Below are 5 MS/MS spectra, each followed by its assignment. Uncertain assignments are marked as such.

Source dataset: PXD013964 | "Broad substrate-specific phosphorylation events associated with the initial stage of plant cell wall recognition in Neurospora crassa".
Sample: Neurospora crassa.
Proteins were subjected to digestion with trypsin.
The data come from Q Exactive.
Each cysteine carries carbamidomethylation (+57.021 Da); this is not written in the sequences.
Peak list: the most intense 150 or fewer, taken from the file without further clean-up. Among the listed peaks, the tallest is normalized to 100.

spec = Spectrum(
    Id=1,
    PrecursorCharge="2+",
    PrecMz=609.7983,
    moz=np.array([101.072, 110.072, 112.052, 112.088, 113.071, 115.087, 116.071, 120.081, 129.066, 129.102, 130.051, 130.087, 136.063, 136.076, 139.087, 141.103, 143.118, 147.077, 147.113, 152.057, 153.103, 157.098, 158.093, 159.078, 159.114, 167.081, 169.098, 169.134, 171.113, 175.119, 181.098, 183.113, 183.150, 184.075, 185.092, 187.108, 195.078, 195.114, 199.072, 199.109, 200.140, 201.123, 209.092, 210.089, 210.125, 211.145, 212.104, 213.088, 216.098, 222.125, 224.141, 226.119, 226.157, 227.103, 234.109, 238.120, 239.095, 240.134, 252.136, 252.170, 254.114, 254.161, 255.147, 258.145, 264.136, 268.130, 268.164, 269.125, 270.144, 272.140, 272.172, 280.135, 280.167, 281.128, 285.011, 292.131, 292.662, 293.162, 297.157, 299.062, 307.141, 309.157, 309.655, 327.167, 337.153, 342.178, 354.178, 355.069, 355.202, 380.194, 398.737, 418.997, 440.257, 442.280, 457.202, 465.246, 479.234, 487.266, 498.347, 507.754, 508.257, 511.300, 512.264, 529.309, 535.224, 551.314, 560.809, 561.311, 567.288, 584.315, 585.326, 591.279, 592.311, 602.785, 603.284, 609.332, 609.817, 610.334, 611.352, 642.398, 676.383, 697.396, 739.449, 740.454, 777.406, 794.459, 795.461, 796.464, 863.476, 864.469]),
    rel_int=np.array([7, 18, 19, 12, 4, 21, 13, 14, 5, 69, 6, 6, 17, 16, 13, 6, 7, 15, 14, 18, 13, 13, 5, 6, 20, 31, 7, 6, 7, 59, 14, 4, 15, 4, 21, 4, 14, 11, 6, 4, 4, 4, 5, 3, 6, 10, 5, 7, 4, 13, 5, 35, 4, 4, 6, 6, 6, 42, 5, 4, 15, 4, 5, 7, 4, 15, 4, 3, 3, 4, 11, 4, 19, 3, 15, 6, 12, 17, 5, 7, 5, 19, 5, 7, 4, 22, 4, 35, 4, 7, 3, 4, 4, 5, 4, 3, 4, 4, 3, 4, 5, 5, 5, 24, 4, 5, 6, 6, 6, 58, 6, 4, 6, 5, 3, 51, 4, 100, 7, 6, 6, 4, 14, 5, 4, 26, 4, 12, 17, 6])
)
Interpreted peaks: y1 +R (175.119) | y4 +PTN (487.266) | y5 +P (584.315) | y5^2 (292.662) | y6 +L (697.396) | y7 +P (794.459) | b2 +EK (258.145) | y1-NH3 (158.093) | y5-NH3 (567.288) | y8-H3PO4 (863.476) | b2-H2O (240.134) | b3-H3PO4 (327.167) | precursor-H3PO4^2 (560.809) | imm. R-NH3 (112.088) | precursor-H3PO4^2 iso1 (561.311) | y7 iso1 (795.461)
Proposed sequence: EKS(+79.97)PLPPTNR (90%)
Mods: phosphorylation on S3
Precursor error: +1.2 ppm
Bond coverage: 6 of 9

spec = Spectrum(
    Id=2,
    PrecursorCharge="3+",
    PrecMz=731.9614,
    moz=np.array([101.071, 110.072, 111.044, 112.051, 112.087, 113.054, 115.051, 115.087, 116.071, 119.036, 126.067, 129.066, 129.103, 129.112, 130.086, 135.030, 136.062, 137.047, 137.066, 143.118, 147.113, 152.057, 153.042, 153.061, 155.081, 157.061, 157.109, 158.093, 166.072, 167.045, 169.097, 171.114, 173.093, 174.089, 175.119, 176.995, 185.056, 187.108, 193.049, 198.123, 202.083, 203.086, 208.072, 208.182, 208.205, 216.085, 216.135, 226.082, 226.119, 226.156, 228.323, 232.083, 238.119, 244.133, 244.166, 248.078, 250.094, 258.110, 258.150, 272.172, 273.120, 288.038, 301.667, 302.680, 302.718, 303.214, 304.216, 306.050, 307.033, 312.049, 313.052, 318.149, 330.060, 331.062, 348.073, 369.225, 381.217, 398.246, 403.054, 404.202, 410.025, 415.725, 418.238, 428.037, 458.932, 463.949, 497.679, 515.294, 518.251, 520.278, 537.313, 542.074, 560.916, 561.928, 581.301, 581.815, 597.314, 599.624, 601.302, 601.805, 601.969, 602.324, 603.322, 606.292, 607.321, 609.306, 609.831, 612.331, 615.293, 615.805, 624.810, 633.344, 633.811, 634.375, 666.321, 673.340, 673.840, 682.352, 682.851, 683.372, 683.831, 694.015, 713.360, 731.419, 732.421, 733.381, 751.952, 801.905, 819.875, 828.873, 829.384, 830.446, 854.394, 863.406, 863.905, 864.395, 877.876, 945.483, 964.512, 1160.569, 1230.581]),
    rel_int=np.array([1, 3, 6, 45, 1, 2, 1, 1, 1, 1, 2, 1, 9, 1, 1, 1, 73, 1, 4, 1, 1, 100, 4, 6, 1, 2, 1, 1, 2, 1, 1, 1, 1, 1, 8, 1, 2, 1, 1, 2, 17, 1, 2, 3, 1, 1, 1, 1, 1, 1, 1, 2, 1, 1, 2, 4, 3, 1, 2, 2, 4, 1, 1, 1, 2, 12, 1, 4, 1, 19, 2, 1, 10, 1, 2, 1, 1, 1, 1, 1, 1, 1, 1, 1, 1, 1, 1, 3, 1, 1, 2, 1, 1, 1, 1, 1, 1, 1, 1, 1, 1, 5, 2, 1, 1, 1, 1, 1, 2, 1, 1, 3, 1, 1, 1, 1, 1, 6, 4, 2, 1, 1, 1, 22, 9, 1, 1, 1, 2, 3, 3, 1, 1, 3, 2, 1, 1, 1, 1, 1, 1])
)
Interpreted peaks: y1 +R (175.119) | y2 +K (303.214) | y3 +D (418.238) | y4 +P (515.294) | y4^2 (258.150) | y5 +S (602.324) | y5^2 (301.667) | y7 +VE (830.446) | y7^2 (415.725) | b2 +SN (202.083) | b3 +A (273.120) | y1-H2O (157.109) | y1-NH3 (158.093) | y6-H2O (713.360) | y12-H3PO4^2 (615.293) | b2-NH3 (185.056) | b10-NH3^2 (497.679) | a2 (174.089) | imm. R-NH3 (112.087) | imm. R (129.112) | b2 iso1 (203.086) | y2 iso1 (304.216) | y5 iso1 (603.322)
Proposed sequence: SNAPS(+79.97)DSKSGS(+79.97)ADVESPDKR (35%); SNAPS(+79.97)DSKS(+79.97)GSADVESPDKR (30%); SNAPSDS(+79.97)KSGS(+79.97)ADVESPDKR (10%); SNAPSDS(+79.97)KS(+79.97)GSADVESPDKR (10%)

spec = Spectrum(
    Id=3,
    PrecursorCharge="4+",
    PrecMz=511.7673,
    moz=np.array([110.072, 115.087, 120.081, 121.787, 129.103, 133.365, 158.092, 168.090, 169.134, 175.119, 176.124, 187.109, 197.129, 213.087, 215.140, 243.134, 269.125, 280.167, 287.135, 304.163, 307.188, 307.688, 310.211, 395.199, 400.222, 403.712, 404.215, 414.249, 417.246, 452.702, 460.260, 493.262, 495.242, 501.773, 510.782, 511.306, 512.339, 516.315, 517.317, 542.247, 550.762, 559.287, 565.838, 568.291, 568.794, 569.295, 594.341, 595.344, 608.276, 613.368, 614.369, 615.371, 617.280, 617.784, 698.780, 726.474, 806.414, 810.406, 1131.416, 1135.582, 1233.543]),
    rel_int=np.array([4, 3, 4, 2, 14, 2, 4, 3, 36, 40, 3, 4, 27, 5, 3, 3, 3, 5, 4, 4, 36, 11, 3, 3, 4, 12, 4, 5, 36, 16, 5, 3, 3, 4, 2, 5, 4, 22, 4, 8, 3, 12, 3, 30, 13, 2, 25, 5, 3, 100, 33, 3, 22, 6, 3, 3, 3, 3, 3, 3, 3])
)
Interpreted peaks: y1 +R (175.119) | y2 +E (304.163) | y3 +I (417.246) | y4 +V (516.315) | y5 +P (613.368) | y5^2 (307.188) | b3 +KRE (414.249) | b7^2 (452.702) | b10 +LTD (1233.543) | b10^2 (617.280) | y1-NH3 (158.092) | y2-NH3 (287.135) | y3-NH3 (400.222) | b5-H3PO4 (594.341) | b7-H3PO4 (806.414) | b7-H3PO4^2 (403.712) | b9-H2O^2 (550.762) | b10-H3PO4 (1135.582) | b10-H3PO4^2 (568.291) | b10-H2O^2 (608.276) | int(VP-CO) (169.134) | int(VP) (197.129) | int(PD) (213.087) | int(LT) (215.140) | int(IE) (243.134) | int(PVI) (310.211) | int(PDLTD) (542.247) | y1 iso1 (176.124) | y5^2 iso1 (307.688) | b7-H3PO4^2 iso1 (404.215) | y4 iso1 (517.317) | b10-H3PO4^2 iso1 (568.794) | b10-H3PO4^2 iso2 (569.295) | b5-H3PO4 iso1 (595.344) | y5 iso1 (614.369) | y5 iso2 (615.371) | b10^2 iso1 (617.784)
Proposed sequence: KREPT(+79.97)PDLTDVVPVIER (99%)
Mods: phosphorylation on T5
Precursor error: -0.0 ppm
Bond coverage: 8 of 16

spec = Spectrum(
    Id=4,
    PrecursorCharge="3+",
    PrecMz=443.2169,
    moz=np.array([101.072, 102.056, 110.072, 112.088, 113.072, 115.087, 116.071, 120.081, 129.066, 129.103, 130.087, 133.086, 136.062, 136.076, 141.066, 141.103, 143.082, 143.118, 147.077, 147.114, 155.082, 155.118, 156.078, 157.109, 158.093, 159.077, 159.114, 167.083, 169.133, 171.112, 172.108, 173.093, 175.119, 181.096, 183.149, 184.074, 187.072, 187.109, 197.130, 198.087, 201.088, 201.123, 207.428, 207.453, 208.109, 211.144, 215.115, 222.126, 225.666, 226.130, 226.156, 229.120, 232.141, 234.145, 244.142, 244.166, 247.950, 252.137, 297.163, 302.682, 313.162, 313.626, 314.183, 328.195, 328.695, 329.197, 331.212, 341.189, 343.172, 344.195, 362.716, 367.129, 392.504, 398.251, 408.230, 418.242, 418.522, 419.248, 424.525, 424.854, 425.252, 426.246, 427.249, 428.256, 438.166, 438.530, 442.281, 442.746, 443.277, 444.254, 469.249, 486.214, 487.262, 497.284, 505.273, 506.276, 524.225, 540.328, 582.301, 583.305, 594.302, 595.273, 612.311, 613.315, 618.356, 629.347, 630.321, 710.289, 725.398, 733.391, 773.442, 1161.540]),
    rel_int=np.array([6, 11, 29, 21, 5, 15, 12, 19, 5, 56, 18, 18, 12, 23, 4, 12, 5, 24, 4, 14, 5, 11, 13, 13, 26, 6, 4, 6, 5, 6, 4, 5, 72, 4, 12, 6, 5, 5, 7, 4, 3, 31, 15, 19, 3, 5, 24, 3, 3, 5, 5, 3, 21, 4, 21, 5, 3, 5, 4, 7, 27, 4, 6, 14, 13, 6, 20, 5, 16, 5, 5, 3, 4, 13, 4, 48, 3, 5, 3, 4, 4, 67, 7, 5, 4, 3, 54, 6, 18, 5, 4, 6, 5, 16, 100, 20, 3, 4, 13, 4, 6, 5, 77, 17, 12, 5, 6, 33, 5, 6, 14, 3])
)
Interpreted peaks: y1 +R (175.119) | y2 +G (232.141) | y3 +V (331.212) | y4 +S (418.242) | y5 +S (505.273) | y6 +I (618.356) | y7 +D (733.391) | b2 +RS (244.142) | b4 +S(+79.97)I (524.225) | b6 +AD (710.289) | y1-H2O (157.109) | y1-NH3 (158.093) | y2-NH3 (215.115) | y3-NH3 (314.183) | y5-H2O (487.262) | b2-H2O (226.130) | b3-H3PO4 (313.162) | b4-H3PO4 (426.246) | b5-H3PO4 (497.284) | b6-H3PO4 (612.311) | b7-H3PO4 (725.398) | int(AD-CO) (159.077) | int(SV-CO) (159.114) | int(AD) (187.072) | int(SV) (187.109) | int(IS) (201.123) | int(DI) (229.120) | imm. R-NH3 (112.088) | y4 iso1 (419.248) | b4-H3PO4 iso1 (427.249) | y5 iso1 (506.276) | b6-H3PO4 iso1 (613.315)
Proposed sequence: RSS(+79.97)IADISSVGR (80%); RS(+79.97)SIADISSVGR (15%)

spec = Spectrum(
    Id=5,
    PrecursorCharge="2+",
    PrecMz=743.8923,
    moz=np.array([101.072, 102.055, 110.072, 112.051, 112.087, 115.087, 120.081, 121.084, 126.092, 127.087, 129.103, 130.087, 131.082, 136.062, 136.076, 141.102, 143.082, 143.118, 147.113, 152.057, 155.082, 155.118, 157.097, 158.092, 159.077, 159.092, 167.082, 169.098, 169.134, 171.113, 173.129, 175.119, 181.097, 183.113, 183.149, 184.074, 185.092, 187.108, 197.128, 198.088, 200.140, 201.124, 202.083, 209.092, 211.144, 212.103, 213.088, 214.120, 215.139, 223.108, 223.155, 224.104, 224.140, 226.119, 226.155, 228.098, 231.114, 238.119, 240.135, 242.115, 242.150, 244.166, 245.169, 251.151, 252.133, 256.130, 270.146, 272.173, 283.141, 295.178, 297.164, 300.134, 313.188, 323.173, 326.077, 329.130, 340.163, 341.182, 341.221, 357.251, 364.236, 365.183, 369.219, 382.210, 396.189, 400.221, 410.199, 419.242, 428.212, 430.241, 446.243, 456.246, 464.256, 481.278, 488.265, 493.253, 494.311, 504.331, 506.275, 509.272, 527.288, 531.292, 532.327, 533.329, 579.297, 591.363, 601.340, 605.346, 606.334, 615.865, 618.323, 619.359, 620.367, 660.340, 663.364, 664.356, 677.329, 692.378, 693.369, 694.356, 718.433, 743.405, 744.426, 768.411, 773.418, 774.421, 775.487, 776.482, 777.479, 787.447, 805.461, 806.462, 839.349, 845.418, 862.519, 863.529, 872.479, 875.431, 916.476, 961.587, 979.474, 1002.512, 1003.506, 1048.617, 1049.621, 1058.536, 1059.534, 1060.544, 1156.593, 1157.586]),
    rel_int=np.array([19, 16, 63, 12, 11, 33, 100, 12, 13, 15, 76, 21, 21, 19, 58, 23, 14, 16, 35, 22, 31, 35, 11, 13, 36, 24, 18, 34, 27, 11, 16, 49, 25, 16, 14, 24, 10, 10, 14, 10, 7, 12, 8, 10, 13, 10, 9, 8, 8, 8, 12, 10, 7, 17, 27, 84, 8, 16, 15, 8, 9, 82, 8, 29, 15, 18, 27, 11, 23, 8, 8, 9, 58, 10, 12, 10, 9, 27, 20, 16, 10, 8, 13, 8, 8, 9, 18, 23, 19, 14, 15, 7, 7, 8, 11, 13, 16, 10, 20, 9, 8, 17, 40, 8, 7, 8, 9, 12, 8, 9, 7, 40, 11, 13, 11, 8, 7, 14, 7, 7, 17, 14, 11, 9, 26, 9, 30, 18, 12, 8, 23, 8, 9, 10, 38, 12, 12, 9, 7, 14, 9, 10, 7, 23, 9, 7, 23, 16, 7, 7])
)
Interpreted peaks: y1 +K (147.113) | y2 +P (244.166) | y3 +L (357.251) | y4 +H (494.311) | y7 +PAL (775.487) | y8 +S (862.519) | y9 +V (961.587) | y10 +S (1048.617) | b2 +SA (159.077) | b3 +S(+79.97) (326.077) | y1-H2O (129.103) | y1-NH3 (130.087) | y2-H2O (226.155) | y12-H3PO4^2 (615.865) | b3-H3PO4 (228.098) | b4-H3PO4 (341.182) | b5-H3PO4 (428.212) | b6-H3PO4 (527.288) | a2 (131.082) | int(SPA-H2O) (238.119) | int(SPA) (256.130) | int(LHL) (364.236) | int(PALH) (419.242) | int(PALHL) (532.327) | imm. H (110.072) | y2 iso1 (245.169) | int(PALHL) iso1 (533.329) | y8 iso1 (863.529) | y10 iso1 (1049.621)
Proposed sequence: SAS(+79.97)LSVSPALHLPK (90%)
Mods: phosphorylation on S3
Precursor error: +7.3 ppm
Bond coverage: 10 of 13